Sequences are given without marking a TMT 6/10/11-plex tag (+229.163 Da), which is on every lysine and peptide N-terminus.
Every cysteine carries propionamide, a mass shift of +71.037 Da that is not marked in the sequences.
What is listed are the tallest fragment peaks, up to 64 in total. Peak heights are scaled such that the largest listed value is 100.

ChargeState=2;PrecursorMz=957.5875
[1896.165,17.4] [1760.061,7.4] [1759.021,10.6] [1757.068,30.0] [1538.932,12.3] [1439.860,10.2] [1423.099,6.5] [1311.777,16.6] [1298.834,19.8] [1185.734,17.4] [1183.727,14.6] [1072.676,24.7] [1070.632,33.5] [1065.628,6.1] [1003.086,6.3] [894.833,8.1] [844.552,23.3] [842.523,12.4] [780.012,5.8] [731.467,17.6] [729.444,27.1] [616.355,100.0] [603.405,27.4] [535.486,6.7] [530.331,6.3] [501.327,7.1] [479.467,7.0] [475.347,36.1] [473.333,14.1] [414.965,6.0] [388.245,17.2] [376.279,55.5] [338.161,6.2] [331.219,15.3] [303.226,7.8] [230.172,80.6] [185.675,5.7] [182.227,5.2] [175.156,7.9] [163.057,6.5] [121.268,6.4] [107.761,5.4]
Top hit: TGLDLLDILQQVK, probability 99%
Theoretical neutral mass: 1913.1603 Da
Explained intensity: 78%
Backbone bonds with an ion: 11 of 12
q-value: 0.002
Organism: Mus musculus
Observed mass: 1913.160 Da
Cleavage: one end was not made by the enzyme
Peak identities: 230.172: cleaved tag; 303.226: a1; 331.219: b1; 376.279: y1; 388.245: b2; 473.333: a3; 475.347: y2; 501.327: b3; 603.405: y3; 616.355: b4; 729.444: b5; 731.467: y4; 842.523: b6; 844.552: y5; 1070.632: b8; 1072.676: y7; 1183.727: b9; 1185.734: y8; 1298.834: y9; 1311.777: b10; 1439.860: b11; 1538.932: b12

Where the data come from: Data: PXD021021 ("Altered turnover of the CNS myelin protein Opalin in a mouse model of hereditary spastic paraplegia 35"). Organism(s): Mus musculus. Recorded for this sample: material: brain myelin; mixed conditions: wild type and FA2H knockout at 6, 13 and 17 months. Digestion enzyme: trypsin. The mass spectrometer used for acquisition was LTQ Orbitrap Velos. The software merged each recognised isotope cluster into one peak at charge 1.